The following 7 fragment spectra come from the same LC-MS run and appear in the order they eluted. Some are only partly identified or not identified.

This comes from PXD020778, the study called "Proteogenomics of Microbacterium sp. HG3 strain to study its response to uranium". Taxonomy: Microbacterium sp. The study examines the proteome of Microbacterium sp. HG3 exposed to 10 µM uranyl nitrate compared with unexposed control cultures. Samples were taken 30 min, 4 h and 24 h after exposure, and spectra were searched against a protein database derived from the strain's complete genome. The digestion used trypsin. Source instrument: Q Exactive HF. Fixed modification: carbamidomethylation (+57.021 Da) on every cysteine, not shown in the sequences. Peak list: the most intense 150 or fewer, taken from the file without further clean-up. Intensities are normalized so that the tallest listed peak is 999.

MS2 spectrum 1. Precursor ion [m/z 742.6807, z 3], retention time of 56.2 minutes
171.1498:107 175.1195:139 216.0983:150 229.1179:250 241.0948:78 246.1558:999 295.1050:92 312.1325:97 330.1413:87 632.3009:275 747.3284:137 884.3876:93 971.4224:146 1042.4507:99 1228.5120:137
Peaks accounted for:
mz,ion
246.1558,y(2)
632.3009,y(6)
229.1179,int LD
971.4224,y(9)
175.1195,y(1)
1228.5120,y(12)
747.3284,y(7)
1042.4507,y(10)
312.1325,b(5)-H2O
884.3876,y(8)
330.1413,b(5)
Sequence: AGGGSLDVVEIDAASHN[Deamidated]GVDDAR, fairly confident, 90%
Bonds covered: 9 of 22

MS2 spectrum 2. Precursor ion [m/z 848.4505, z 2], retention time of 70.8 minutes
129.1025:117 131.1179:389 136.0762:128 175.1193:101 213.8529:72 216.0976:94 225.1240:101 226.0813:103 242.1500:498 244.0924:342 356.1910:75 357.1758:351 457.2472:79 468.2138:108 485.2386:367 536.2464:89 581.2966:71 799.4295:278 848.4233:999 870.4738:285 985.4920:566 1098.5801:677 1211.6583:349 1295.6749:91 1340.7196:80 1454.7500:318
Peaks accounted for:
mz,ion
1098.5801,y(12)
985.4920,y(11)
242.1500,b(2)
485.2386,b(4)
357.1758,int NEI
1211.6583,y(13)
244.0924,int NE
1454.7500,y(15)
870.4738,y(10)
799.4295,y(9)
129.1025,y(1)-H2O
468.2138,b(4)-NH3
226.0813,int NE-H2O
225.1240,b(2)-NH3
216.0976,int NE-CO
1340.7196,y(14)
356.1910,b(3)
581.2966,b(5)-NH3
Sequence: LQNEILDASN[Ammonia-loss]GLGAAVK, doubtful, 35%

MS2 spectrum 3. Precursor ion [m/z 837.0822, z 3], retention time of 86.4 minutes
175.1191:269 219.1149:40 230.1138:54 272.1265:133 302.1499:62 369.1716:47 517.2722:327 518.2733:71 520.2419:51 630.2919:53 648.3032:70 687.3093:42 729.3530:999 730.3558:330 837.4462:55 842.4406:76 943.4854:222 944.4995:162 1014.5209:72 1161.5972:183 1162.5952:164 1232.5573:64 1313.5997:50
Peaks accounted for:
mz,ion
729.3530,y(7)
730.3558,y(7) 13C
517.2722,y(5)
175.1191,y(1)
943.4854,y(9)
1161.5972,y(11)
1162.5952,y(11) 13C
272.1265,int DGV
842.4406,y(8)
1014.5209,y(10)
518.2733,y(5) 13C
230.1138,int TQ
219.1149,int FA
Sequence: GVEFTQPTQSNGVFATLPDGVADR as its M+3 isotope, leaning, 75%; GVEFTQPTQSN[Deamidated]GVFATLPDGVADR as its M+2 isotope, doubtful, 10%
Deamidation and a 13C precursor both add about 1 Da.

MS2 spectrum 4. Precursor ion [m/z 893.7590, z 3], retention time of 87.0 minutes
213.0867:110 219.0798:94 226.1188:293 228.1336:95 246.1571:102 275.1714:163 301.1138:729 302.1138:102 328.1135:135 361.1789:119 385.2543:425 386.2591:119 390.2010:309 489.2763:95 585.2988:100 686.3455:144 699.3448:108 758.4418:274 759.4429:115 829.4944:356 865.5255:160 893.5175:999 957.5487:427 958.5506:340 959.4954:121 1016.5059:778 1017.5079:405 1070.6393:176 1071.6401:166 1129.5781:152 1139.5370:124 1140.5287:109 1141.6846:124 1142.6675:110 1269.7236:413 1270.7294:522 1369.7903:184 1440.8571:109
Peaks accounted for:
mz,ion
1016.5059,y(10)
1017.5079,y(10) 13C
226.1188,b(3)-CH4SO
1129.5781,y(11)
959.4954,y(9)
246.1571,y(2)
219.0798,b(2)
Sequence: AM[Oxidation]ADAAAQEQTGMSAVLGGDEDALLAR as its M+1 isotope, tentative, 50%; AMADAAAQEQTGM[Oxidation]SAVLGGDEDALLAR as its M+1 isotope, doubtful, 5%
Too few site-determining ions to place the modification firmly.

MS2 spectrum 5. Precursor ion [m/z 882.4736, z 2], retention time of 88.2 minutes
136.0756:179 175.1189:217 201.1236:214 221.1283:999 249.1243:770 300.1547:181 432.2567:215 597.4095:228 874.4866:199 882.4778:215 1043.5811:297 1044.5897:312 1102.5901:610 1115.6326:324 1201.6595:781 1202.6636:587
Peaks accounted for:
mz,ion
221.1283,a(2)
1201.6595,y(13)
249.1243,b(2)
1202.6636,y(13) 13C
1044.5897,y(11) 13C
1043.5811,y(11)
175.1189,y(1)
432.2567,y(4)
201.1236,int TV
Sequence: TFVDVSAGLGDAVVGTVR as its M+1 isotope, fairly confident, 90%
Bonds covered: 5 of 17

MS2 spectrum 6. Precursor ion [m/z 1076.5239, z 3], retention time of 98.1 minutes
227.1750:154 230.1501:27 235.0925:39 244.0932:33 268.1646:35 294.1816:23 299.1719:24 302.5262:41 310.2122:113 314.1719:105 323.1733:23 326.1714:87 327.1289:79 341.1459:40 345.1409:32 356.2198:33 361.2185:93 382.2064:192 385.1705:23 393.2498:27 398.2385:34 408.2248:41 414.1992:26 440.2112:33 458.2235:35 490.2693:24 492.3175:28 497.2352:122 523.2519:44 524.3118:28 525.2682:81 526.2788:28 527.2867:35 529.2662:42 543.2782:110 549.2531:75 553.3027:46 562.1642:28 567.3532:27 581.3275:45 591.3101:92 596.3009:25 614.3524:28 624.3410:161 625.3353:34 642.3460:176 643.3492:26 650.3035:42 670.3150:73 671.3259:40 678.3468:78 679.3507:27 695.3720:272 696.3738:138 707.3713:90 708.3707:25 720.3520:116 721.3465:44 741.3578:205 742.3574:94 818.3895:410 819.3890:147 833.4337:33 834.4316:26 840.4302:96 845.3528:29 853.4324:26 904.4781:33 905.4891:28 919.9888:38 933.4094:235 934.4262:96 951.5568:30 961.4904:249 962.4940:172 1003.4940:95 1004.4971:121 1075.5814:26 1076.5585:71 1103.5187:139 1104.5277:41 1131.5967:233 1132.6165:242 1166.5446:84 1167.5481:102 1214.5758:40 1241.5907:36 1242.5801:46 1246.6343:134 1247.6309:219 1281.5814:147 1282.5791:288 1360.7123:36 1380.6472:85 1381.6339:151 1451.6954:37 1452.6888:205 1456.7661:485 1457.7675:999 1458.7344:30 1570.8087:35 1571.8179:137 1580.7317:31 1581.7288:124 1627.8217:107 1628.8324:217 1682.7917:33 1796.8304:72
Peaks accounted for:
mz,ion
818.3895,y(8)
933.4094,y(9)
642.3460,b(7)
624.3410,b(7)-H2O
819.3890,y(8) 13C
1103.5187,y(11)
543.2782,b(6)
314.1719,b(3)
525.2682,b(6)-H2O
549.2531,y(5)
650.3035,y(6)
1104.5277,y(11) 13C
235.0925,y(2)
951.5568,b(10)
614.3524,a(7)
643.3492,b(7) 13C
Sequence: LAEGTAVPVITVGIDTDDDIQ[Deamidated]GIDPATKEGSE, tentative, 45%; LAEGTAVPVITVGIDTDDDIQGIDPATKEGSE as its M+1 isotope, tentative, 45%
Deamidation and a 13C precursor both add about 1 Da.

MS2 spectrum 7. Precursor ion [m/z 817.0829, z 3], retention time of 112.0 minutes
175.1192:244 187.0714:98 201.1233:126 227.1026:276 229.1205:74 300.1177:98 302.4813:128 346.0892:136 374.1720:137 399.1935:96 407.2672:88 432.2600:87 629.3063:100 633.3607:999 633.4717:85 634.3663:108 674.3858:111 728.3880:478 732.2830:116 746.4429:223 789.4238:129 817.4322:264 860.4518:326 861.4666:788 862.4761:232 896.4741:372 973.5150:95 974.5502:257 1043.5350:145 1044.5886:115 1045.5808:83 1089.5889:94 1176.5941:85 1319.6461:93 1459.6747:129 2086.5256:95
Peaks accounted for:
mz,ion
860.4518,y(8)
175.1192,y(1)
789.4238,y(7)
1044.5886,y(10)
674.3858,y(6)
300.1177,b(3)-H2O
399.1935,b(4)-H2O
973.5150,y(9)
432.2600,y(4)
Sequence: ESTVVLTSGDGGGLMAIADLESAVR as its M+1 isotope, fairly confident, 90%
Bonds covered: 7 of 24